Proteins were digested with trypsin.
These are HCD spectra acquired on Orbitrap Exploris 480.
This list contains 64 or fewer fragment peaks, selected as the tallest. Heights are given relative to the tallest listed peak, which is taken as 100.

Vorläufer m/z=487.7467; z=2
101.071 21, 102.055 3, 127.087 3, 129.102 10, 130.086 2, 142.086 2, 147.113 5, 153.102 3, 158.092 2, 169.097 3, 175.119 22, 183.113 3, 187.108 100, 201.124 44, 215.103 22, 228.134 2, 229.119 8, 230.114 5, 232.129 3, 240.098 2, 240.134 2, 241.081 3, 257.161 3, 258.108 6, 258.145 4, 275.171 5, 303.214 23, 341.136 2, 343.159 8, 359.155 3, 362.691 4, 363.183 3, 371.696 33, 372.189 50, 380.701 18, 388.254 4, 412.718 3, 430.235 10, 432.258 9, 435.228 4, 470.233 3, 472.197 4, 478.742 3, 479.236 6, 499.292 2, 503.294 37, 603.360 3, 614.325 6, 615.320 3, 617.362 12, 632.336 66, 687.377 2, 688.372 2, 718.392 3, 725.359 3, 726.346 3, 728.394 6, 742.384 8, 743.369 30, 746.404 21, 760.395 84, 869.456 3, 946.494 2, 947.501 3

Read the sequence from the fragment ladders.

The 2+ precursor ion, m/z 487.7467, has neutral mass 973.479 Da.

The y ladder begins at 19.018 (water plus a proton) and is read from the C-terminus:
y1 175.119: +156.101 = R
y2 303.214: +128.095 = K
y3 432.258: +129.044 = E
y4 503.294: +71.036 = A
y5 632.336: +129.042 = E
y6 760.395: +128.059 = Q
How far from the last y ion to MH+? 214.09 = a gap that fits D + V (order open)

b ions: N-terminus first, starting mass one proton (1.007):
b2 215.103: +214.096 = a gap that fits D + V (order open)
b3 343.159: +128.056 = Q

That gives <214.096>QEAEKR; these steps do not settle the rest.

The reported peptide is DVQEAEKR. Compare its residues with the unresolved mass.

214.096: DV, 214.095 by calculation
The peptide's calculated mass is 973.483 Da.

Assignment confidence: firm, 99%
Fragment matches: 101.071 immonium Q, 102.055 immonium E, 158.092 y1-NH3, 175.119 y1, 187.108 a2, 215.103 b2, 228.134 int VQ, 230.114 int QE-CO, 240.098 int QE-H2O, 240.134 int EK-H2O, 258.108 int QE, 258.145 int EK, 303.214 y2, 343.159 b3, 371.696 y6-H2O++, 372.189 y6-NH3++, 380.701 y6++, 430.235 y7++, 432.258 y3, 478.742 p-H2O++, 479.236 p-NH3++, 503.294 y4, 614.325 y5-H2O, 632.336 y5, 742.384 y6-H2O, 743.369 y6-NH3, 760.395 y6